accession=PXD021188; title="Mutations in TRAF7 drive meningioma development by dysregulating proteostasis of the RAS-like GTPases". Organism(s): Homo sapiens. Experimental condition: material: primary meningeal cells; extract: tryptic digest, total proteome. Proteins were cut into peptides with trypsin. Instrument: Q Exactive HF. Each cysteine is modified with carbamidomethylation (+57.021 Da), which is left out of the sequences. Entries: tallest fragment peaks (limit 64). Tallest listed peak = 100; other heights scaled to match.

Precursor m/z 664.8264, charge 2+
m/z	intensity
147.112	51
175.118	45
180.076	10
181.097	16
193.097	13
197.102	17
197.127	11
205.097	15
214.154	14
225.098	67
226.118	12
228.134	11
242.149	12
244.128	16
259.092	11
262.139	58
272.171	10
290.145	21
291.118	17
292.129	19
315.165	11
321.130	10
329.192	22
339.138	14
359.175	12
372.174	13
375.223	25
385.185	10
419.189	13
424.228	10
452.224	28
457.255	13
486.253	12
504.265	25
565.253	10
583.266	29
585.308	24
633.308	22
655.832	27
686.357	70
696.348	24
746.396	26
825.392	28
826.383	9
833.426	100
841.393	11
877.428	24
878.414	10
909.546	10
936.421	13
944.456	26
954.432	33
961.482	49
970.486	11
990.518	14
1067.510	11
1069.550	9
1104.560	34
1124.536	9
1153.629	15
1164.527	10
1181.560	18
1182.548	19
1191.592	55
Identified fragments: 147.112 y1, 262.139 y2, 375.223 y3, 504.265 y4, 633.308 y5, 746.396 y6, 877.428 y7, 990.518 y8, 1104.560 y9, 1191.592 y10, 225.098 b2, 339.138 b3, 452.224 b4, 583.266 b5, 696.348 b6, 825.392 b7, 954.432 b8, 1067.510 b9, 1182.548 b10, 244.128 y2-H2O, 486.253 y4-H2O, 321.130 b3-H2O, 565.253 b5-H2O, 936.421 b8-H2O, 1164.527 b10-H2O, 197.102 a2, 424.228 a4, 228.134 NL internal, 259.092 EE internal, 315.165 SNL internal, 359.175 NLM internal, 372.174 LEE internal
Top hit: HSNLMLEELDK (confidence 99%)
Mods: none | Chemical formula: C56H93N15O20S | Precursor error: -4.5 ppm | Intensity explained: 52% | Bond coverage: 10 of 10 | Protein: Band 4.1-like protein 2 (EPB41L2, O43491) | Protein positions: 626-636 | Protein's organism: Homo sapiens | Order not shown by the fragments: none